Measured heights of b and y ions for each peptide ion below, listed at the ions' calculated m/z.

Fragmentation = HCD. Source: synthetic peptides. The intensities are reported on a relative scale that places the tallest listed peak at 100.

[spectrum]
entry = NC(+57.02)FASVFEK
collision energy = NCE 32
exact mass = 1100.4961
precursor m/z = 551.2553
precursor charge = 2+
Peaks
147.113 = 19 <y1>, 275.081 = 71 <b2>, 276.155 = 21 <y2>
414.219 = 1 <y7(2+)>, 422.149 = 19 <b3>, 423.224 = 57 <y3>
493.186 = 3 <b4>, 494.234 = 11 <y8(2+)>, 522.292 = 17 <y4>
609.324 = 55 <y5>, 680.361 = 100 <y6>, 827.430 = 99 <y7>
987.460 = 6 <y8>

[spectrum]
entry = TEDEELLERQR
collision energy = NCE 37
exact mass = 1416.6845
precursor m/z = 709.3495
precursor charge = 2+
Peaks
175.119 = 47 <y1>, 231.098 = 42 <b2>, 303.178 = 26 <y2>
346.124 = 35 <b3>, 351.206 = 6 <y5(2+)>, 407.748 = 43 <y6(2+)>
459.279 = 20 <y3>, 472.270 = 36 <y7(2+)>, 475.167 = 14 <b4>
536.791 = 100 <y8(2+)>, 588.321 = 7 <y4>, 594.304 = 41 <y9(2+)>
604.210 = 13 <b5>, 658.826 = 9 <y10(2+)>, 701.405 = 7 <y5>
717.294 = 5 <b6>, 814.489 = 7 <y6>, 830.378 = 2 <b7>
943.532 = 3 <y7>, 1072.575 = 2 <y8>, 1115.521 = 6 <b9>
1187.601 = 3 <y9>, 1243.580 = 4 <b10>

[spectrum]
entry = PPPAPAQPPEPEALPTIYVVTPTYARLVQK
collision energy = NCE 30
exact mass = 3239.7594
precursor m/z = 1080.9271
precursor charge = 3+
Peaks
147.113 = 4 <y1>, 195.113 = 4 <b2>, 275.171 = 5 <y2>
363.203 = 27 <b4>, 531.293 = 10 <b6>, 538.317 = 15 <y9(2+)>
588.840 = 13 <y10(2+)>, 638.375 = 4 <y11(2+)>, 643.425 = 1 <y5>
659.351 = 100 <b7>, 687.909 = 4 <y12(2+)>, 714.462 = 3 <y6>
756.404 = 5 <b8>, 769.440 = 6 <y13(2+)>, 853.457 = 1 <b9>
877.525 = 5 <y7>, 925.033 = 14 <y16(2+)>, 978.573 = 4 <y8>
982.499 = 52 <b10>, 1075.626 = 90 <y9>, 1176.674 = 55 <y10>
1208.595 = 10 <b12>, 1275.742 = 52 <y11>, 1279.632 = 28 <b13>
1291.715 = 9 <y23(2+)>, 1374.810 = 23 <y12>, 1392.716 = 70 <b14>
1537.874 = 23 <y13>, 1650.958 = 1 <y14>, 1849.058 = 9 <y16>

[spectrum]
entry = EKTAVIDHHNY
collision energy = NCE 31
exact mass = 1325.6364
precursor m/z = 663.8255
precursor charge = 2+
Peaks
182.081 = 6 <y1>, 258.145 = 56 <b2>, 296.124 = 26 <y2>
359.193 = 46 <b3>, 430.230 = 19 <b4>, 433.183 = 74 <y3>
449.214 = 4 <y7(2+)>, 484.733 = 4 <y8(2+)>, 516.267 = 9 <b9(2+)>
529.298 = 13 <b5>, 535.257 = 19 <y9(2+)>, 570.242 = 81 <y4>
573.289 = 39 <b10(2+)>, 599.304 = 22 <y10(2+)>, 642.382 = 9 <b6>
685.269 = 48 <y5>, 757.409 = 13 <b7>, 798.353 = 80 <y6>
894.468 = 11 <b8>, 897.421 = 48 <y7>, 968.458 = 57 <y8>
1031.527 = 9 <b9>, 1069.506 = 100 <y9>

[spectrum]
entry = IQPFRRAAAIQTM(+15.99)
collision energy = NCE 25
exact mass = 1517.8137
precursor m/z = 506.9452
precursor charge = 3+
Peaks
166.053 = 39 <y1>, 242.150 = 7 <b2>, 267.101 = 34 <y2>
506.296 = 7 <b9(2+)>, 562.838 = 19 <b10(2+)>, 626.867 = 100 <b11(2+)>
639.343 = 31 <y11(2+)>, 677.391 = 54 <b12(2+)>, 703.372 = 2 <y12(2+)>

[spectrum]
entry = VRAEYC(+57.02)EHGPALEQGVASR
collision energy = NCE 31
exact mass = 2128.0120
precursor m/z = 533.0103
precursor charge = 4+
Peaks
175.119 = 7 <y1>, 216.632 = 1 <y4(2+)>, 262.151 = 9 <y2>
309.172 = 2 <y6(2+)>, 333.188 = 44 <y3>, 432.257 = 12 <y4>
456.257 = 2 <b4>, 489.278 = 57 <y5>, 523.230 = 7 <b8(2+)>
551.740 = 18 <b9(2+)>, 566.595 = 2 <b15(3+)>, 617.337 = 20 <y6>
619.320 = 2 <b5>, 635.785 = 100 <b11(2+)>, 692.327 = 53 <b12(2+)>
746.379 = 3 <y7>, 756.849 = 41 <b13(2+)>, 779.350 = 1 <b6>
820.878 = 5 <b14(2+)>, 849.389 = 13 <b15(2+)>, 908.393 = 3 <b7>
1045.452 = 7 <b8>, 1102.474 = 3 <b9>

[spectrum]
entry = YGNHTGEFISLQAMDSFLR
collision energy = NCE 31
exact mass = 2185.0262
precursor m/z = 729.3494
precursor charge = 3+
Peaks
175.119 = 13 <y1>, 288.203 = 4 <y2>, 380.156 = 2 <b7(2+)>
435.271 = 5 <y3>, 453.691 = 5 <b8(2+)>, 472.194 = 4 <b4>
510.233 = 2 <b9(2+)>, 522.303 = 39 <y4>, 553.749 = 15 <b10(2+)>
573.242 = 7 <b5>, 630.263 = 3 <b6>, 637.330 = 37 <y5>
674.320 = 2 <b12(2+)>, 709.839 = 6 <b13(2+)>, 759.306 = 21 <b7>
768.371 = 60 <y6>, 775.359 = 2 <b14(2+)>, 839.408 = 100 <y7>
906.374 = 52 <b8>, 967.467 = 63 <y8>, 1019.458 = 23 <b9>
1080.551 = 12 <y9>, 1106.490 = 21 <b10>, 1167.583 = 22 <y10>
1219.574 = 6 <b11>

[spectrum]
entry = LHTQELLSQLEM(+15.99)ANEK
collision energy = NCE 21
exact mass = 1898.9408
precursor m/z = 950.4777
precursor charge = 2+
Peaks
251.150 = 100 <b2>, 609.299 = 33 <b5>, 722.383 = 67 <b6>
835.467 = 67 <b7>, 1065.488 = 100 <y9>, 1178.572 = 33 <y10>
1292.684 = 33 <b11>, 1649.805 = 67 <y14>

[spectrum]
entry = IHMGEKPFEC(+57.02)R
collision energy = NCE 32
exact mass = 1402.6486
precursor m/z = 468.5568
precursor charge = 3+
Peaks
175.119 = 3 <y1>, 251.150 = 39 <b2>, 335.150 = 13 <y2>
354.660 = 32 <y5(2+)>, 382.191 = 9 <b3>, 418.708 = 7 <y6(2+)>
439.212 = 2 <b4>, 464.192 = 14 <y3>, 511.740 = 16 <y8(2+)>
568.255 = 7 <b5>, 577.260 = 54 <y9(2+)>, 611.261 = 27 <y4>
645.790 = 12 <y10(2+)>, 696.350 = 2 <b6>, 708.313 = 100 <y5>
836.408 = 5 <y6>, 965.451 = 2 <y7>, 1022.472 = 8 <y8>
1153.513 = 1 <y9>

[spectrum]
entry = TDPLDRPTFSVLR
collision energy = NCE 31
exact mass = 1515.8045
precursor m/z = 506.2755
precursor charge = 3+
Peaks
175.119 = 5 <y1>, 217.082 = 10 <b2>, 387.271 = 1 <y3>
474.303 = 3 <y4>, 488.290 = 12 <y8(2+)>, 545.804 = 26 <y9(2+)>
602.346 = 45 <y10(2+)>, 621.372 = 2 <y5>, 650.872 = 100 <y11(2+)>
708.386 = 2 <y12(2+)>, 819.472 = 5 <y7>

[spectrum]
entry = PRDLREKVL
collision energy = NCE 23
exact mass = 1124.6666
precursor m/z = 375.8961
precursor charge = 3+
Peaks
132.102 = 13 <y1>, 231.170 = 2 <y2>, 254.161 = 1 <b2>
322.708 = 2 <y5(2+)>, 369.188 = 66 <b3>, 379.250 = 100 <y6(2+)>
384.212 = 2 <b6(2+)>, 448.259 = 26 <b7(2+)>, 497.793 = 29 <b8(2+)>
644.409 = 2 <y5>

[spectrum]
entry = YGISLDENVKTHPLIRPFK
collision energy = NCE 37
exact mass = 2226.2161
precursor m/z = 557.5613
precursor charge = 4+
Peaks
147.113 = 22 <y1>, 221.092 = 25 <b2>, 334.176 = 3 <b3>
391.234 = 9 <y3>, 421.208 = 5 <b4>, 435.782 = 34 <y7(2+)>
504.311 = 3 <y8(2+)>, 547.335 = 12 <y4>, 554.835 = 5 <y9(2+)>
565.318 = 11 <y14(3+)>, 603.012 = 4 <y15(3+)>, 618.882 = 16 <y10(2+)>
632.023 = 5 <y16(3+)>, 660.419 = 22 <y5>, 668.417 = 7 <y11(2+)>
725.438 = 13 <y12(2+)>, 773.503 = 16 <y6>, 789.959 = 21 <y13(2+)>
847.473 = 61 <y14(2+)>, 870.556 = 100 <y7>, 904.015 = 10 <y15(2+)>
947.531 = 38 <y16(2+)>, 1007.615 = 28 <y8>, 1108.663 = 31 <y9>
1236.758 = 16 <y10>, 1335.826 = 3 <y11>